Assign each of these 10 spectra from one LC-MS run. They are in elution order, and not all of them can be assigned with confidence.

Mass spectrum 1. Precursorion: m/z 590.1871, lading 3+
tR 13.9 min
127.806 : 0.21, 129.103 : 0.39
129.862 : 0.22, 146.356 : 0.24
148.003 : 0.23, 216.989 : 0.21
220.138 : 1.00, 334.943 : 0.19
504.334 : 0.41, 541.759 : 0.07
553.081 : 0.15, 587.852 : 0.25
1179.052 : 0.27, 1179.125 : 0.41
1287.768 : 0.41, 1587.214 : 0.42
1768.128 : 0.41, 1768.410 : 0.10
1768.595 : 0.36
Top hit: no confident match

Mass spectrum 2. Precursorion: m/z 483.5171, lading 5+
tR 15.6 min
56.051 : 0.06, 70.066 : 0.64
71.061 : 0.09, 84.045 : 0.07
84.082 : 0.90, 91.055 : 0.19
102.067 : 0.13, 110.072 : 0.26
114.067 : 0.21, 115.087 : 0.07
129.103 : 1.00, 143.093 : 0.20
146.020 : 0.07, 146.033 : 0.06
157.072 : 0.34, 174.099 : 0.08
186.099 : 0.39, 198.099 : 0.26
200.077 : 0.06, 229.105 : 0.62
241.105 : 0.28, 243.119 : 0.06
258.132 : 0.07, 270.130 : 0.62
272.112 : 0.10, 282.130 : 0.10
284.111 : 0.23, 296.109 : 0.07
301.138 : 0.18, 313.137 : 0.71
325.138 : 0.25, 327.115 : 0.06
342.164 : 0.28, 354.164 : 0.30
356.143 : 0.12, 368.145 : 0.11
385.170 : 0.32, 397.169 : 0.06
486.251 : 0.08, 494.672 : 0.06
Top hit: no confident match

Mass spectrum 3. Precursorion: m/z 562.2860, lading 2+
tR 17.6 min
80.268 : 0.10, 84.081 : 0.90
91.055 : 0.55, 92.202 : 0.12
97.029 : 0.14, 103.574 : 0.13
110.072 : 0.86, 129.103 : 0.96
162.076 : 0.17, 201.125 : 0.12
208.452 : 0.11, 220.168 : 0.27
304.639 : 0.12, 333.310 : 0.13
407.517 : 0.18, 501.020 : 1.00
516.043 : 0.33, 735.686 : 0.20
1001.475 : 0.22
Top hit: no confident match

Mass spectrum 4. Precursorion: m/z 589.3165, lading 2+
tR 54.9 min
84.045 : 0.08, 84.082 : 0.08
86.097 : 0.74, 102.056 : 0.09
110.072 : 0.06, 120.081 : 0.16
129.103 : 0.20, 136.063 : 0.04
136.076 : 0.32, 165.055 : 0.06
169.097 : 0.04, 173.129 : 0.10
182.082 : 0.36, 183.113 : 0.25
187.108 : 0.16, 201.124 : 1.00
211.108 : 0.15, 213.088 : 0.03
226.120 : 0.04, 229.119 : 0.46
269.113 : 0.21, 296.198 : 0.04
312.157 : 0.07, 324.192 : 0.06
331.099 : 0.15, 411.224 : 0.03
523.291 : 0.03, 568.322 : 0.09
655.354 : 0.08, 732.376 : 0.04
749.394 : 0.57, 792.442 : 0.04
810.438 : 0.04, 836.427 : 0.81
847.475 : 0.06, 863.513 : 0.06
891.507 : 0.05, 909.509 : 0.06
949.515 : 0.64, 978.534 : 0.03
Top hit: EVISPRQVSY
Assignment confidence: high
Runners-up: none
Explained intensity: 80%; Backbone bonds with an ion: 6 of 9; Protein's organism: Homo sapiens
Peak assignments: 84.05 E-H2O immonium | 86.10 L/I immonium | 102.06 a1 | 136.08 Y immonium | 169.10 VS-H2O internal | 182.08 y1 | 187.11 VS internal | 201.12 a2 | 211.11 b2-H2O | 229.12 b2 | 269.11 y2 | 324.19 b3-H2O | 411.22 b4-H2O | 568.32 PRQVS internal | 732.38 y6-NH3 | 749.39 y6 | 792.44 b7-H2O | 810.44 b7 | 836.43 y7 | 891.51 b8-H2O | 909.51 b8 | 949.52 y8 | 978.53 b9-H2O

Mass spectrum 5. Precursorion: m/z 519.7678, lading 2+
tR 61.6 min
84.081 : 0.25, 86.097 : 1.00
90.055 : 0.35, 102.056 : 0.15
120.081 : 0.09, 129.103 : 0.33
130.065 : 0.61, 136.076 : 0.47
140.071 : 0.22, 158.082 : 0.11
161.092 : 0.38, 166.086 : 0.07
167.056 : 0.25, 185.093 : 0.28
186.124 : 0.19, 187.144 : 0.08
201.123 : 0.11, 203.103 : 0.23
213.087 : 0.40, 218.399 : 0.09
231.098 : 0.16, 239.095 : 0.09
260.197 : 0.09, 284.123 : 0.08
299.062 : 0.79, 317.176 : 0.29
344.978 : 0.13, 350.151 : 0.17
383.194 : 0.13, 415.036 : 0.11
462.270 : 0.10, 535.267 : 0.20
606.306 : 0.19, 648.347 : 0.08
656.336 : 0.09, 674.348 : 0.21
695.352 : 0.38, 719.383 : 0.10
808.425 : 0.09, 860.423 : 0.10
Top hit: ETIGKYWAA
Assignment confidence: fairly high
Runners-up: none
Explained intensity: 52%; Backbone bonds with an ion: 4 of 8; Protein's organism: Homo sapiens
Peak assignments: 84.08 K-NH3 immonium | 86.10 L/I immonium | 90.06 y1 | 102.06 a1 | 136.08 Y immonium | 161.09 y2 | 186.12 GK internal | 203.10 a2 | 213.09 b2-H2O | 231.10 b2 | 350.15 YW internal | 383.19 b4-H2O | 462.27 IGKY internal | 535.27 GKYW internal | 674.35 b6-H2O | 695.35 y6

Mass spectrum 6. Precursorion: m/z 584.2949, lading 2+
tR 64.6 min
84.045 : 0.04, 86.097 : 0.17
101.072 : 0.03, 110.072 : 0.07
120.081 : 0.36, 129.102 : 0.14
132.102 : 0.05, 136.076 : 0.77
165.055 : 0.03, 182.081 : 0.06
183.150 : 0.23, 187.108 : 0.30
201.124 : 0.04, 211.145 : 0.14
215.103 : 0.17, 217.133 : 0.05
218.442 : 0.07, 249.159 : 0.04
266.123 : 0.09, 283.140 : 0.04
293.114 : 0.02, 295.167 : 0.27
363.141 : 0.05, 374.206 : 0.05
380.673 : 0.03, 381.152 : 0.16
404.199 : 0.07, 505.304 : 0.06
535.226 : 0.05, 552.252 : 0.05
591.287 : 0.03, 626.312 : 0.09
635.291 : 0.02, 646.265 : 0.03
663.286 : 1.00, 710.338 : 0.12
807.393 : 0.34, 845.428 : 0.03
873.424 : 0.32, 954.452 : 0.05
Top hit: HQDPGQPLYI
Assignment confidence: high
Runners-up: none
Explained intensity: 65%; Backbone bonds with an ion: 7 of 9; Protein's organism: Homo sapiens
Peak assignments: 84.05 Q-NH3 immonium | 86.10 L/I immonium | 101.07 Q immonium | 110.07 H immonium | 132.10 y1 | 136.08 Y immonium | 183.15 PL-CO internal | 211.15 PL internal | 266.12 b2 | 283.14 PGQ internal | 295.17 y2 | 363.14 b3-H2O | 374.21 PLY internal | 380.67 b7(2+) | 381.15 b3 | 505.30 y4 | 535.23 b5 | 635.29 a6 | 646.27 b6-NH3 | 663.29 b6 | 845.43 a8 | 873.42 b8

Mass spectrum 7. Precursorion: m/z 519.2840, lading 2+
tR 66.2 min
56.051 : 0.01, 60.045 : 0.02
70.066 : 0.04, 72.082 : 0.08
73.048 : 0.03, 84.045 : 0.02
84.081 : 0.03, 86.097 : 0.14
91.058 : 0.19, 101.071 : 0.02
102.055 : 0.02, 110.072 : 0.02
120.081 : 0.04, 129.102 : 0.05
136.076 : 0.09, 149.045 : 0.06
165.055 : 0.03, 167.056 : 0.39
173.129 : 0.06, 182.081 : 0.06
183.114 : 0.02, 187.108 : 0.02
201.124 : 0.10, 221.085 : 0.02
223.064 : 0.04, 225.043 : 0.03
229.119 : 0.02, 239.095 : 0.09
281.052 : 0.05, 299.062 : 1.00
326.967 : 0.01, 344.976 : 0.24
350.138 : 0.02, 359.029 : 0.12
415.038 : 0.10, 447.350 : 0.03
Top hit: no peptide assigned

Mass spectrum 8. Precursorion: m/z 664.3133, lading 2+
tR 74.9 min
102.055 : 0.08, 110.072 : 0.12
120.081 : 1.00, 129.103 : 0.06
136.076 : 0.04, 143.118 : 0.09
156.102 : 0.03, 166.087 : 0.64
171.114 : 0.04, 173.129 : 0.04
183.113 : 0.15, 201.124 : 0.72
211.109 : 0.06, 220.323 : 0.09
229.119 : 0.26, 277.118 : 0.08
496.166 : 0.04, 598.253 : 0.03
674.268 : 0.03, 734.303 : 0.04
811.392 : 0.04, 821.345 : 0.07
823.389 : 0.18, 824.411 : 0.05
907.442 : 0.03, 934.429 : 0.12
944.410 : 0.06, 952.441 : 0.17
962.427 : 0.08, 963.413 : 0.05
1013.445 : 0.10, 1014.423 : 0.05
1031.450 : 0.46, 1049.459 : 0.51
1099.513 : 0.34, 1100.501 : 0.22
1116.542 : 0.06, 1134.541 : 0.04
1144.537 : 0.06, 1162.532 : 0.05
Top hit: EVFEGREDSIF
Assignment confidence: high
Runners-up: none
Explained intensity: 74%; Backbone bonds with an ion: 5 of 10; Protein's organism: Homo sapiens
Peak assignments: 102.06 a1 | 120.08 F immonium | 166.09 y1 | 201.12 a2 | 211.11 b2-H2O | 229.12 b2 | 277.12 FE internal | 934.43 y8-H2O | 944.41 b8-H2O | 952.44 y8 | 962.43 b8 | 1031.45 b9-H2O | 1049.46 b9 | 1099.51 y9 | 1134.54 a10 | 1144.54 b10-H2O | 1162.53 b10

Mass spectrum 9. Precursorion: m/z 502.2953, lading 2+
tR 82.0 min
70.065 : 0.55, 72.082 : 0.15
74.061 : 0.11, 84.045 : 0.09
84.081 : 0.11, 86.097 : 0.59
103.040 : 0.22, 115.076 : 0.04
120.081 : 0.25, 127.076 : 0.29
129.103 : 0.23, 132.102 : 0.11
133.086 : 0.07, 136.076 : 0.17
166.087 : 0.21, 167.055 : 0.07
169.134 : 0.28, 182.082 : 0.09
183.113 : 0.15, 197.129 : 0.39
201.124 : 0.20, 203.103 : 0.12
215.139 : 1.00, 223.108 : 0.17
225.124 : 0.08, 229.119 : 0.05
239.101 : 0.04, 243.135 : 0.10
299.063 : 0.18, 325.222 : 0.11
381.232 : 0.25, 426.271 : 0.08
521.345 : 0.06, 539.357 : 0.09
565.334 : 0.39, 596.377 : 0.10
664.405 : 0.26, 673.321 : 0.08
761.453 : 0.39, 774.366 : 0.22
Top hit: ELPVKTLGF
Assignment confidence: fairly high
Runners-up: none
Explained intensity: 71%; Backbone bonds with an ion: 5 of 8; Protein's organism: Homo sapiens
Peak assignments: 70.07 P immonium | 72.08 V immonium | 74.06 T immonium | 84.05 E-H2O immonium | 84.08 K-NH3 immonium | 86.10 L/I immonium | 120.08 F immonium | 166.09 y1 | 169.13 PV-CO internal | 197.13 PV internal | 215.14 a2 | 223.11 y2 | 225.12 b2-H2O | 243.14 b2 | 325.22 PVK internal | 381.23 y7(2+) | 426.27 PVKT internal | 539.36 PVKTL internal | 565.33 y5 | 596.38 PVKTLG internal | 664.41 y6 | 761.45 y7

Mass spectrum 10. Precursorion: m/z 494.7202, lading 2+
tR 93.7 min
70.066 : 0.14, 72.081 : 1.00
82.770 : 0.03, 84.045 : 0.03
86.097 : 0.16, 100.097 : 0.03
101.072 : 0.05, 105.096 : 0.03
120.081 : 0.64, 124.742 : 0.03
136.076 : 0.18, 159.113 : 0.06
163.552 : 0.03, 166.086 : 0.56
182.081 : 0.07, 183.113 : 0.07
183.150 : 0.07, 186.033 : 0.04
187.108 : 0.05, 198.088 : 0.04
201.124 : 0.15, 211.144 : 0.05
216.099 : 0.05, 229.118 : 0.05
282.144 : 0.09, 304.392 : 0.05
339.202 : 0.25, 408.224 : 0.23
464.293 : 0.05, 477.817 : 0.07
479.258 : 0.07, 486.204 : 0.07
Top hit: no peptide assigned

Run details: Taxon: Homo sapiens. Recorded for this sample: extract: MHC class I immunoprecipitated peptides. Was there a digestion step? No, the peptides were measured without protease treatment. Instrument = orbitrap.